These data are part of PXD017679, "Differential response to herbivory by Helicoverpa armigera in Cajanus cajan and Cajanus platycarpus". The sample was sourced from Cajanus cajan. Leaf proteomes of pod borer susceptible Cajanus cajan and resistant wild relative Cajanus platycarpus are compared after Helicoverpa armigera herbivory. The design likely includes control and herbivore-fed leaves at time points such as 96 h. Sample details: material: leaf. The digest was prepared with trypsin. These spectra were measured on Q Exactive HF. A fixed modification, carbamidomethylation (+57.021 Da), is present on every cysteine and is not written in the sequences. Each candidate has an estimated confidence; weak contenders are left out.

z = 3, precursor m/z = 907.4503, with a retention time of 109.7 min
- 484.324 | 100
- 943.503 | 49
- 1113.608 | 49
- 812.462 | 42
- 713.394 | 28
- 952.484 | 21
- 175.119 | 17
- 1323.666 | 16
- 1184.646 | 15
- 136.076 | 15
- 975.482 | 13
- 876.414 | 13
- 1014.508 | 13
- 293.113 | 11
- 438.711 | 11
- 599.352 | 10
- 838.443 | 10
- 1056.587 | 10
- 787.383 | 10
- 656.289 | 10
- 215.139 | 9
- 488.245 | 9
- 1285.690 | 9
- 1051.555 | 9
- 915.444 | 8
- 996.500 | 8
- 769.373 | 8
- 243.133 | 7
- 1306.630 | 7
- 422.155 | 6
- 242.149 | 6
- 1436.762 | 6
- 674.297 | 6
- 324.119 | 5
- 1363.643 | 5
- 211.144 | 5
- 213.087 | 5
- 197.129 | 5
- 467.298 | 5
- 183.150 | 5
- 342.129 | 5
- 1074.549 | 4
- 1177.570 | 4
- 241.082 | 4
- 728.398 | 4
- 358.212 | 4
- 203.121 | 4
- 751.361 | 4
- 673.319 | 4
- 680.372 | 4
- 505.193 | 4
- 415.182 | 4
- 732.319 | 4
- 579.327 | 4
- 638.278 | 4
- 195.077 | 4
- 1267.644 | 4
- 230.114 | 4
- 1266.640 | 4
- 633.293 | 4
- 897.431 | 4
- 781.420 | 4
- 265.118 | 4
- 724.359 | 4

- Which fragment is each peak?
  175.12,y1 +R
484.32,y4 +PVL
599.35,y5 +D
713.39,y6 +N
812.46,y7 +V
943.50,y8 +M
1056.59,y9 +L
1113.61,y10 +G
1184.65,y11 +A
1285.69,y12 +T
1074.55,y19++
243.13,b2 +LE
415.18,b4 +GD
674.30,b7 +SAT
787.38,b8 +I
915.44,b9 +Q
1014.51,b10 +V
1177.57,b11 +Y
467.30,y4-NH3
656.29,b7-H2O
769.37,b8-H2O
897.43,b9-H2O
996.50,b10-H2O
215.14,a2
197.13,int. PV
213.09,int. DP
230.11,int. TAG
242.15,int. IQ
265.12,int. YE-CO
293.11,int. YE
422.16,int. YEE
136.08,imm(Y)

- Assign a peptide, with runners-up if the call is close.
  LEGDSATIQVYEETAGLMVNDPVLR
Certainty: 0.99
Alternatives: none